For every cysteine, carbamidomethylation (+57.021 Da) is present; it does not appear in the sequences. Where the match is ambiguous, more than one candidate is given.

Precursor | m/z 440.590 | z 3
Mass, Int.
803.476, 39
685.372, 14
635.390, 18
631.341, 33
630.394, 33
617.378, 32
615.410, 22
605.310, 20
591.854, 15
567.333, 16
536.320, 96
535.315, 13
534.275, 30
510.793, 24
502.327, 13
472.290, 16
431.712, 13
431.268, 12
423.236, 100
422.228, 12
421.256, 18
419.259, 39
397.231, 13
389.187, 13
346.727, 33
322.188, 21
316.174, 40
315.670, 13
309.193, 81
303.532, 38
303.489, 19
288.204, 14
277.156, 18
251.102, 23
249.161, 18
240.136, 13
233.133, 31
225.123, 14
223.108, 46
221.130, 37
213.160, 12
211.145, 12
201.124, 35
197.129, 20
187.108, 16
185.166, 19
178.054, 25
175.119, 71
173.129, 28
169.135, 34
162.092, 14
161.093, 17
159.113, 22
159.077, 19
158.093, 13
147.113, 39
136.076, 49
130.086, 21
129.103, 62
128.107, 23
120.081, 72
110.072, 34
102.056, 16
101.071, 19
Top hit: M[Oxidation]LQKPAVLTFR
Confidence in the match: firm, 99%
Alternative assignments: none close
Monoisotopic mass: 1318.7431 Da | Intensity explained: 38% | Bond coverage: 7 of 10 | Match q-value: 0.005 | Protein match: Protein translocase subunit SecD (secD, A0ABT6TDK3) | Order taken from the database: M1-Q3, P5-A6
Annotation: {"y3": 423.24, "y4": 536.32, "y5-18^2": 309.19, "imm(F)": 120.08, "y1": 175.12, "y7": 803.48, "precursor-64^3": 419.26, "y5-18": 617.38, "a2": 233.13, "y2": 322.19, "b2-64": 197.13, "imm(Q)": 101.07, "y5": 635.39, "b6": 685.37, "b3": 389.19, "y1-17": 158.09}

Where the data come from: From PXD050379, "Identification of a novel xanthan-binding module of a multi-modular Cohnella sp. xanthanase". Sample: Cohnella sp. Recorded for this sample: strain: 56 VKM B-36720; genome: JAZDQE000000000; material: culture supernatant (secretome); extract: in-gel tryptic digest. Protease for the digest: trypsin. These are HCD spectra acquired on Q Exactive HF.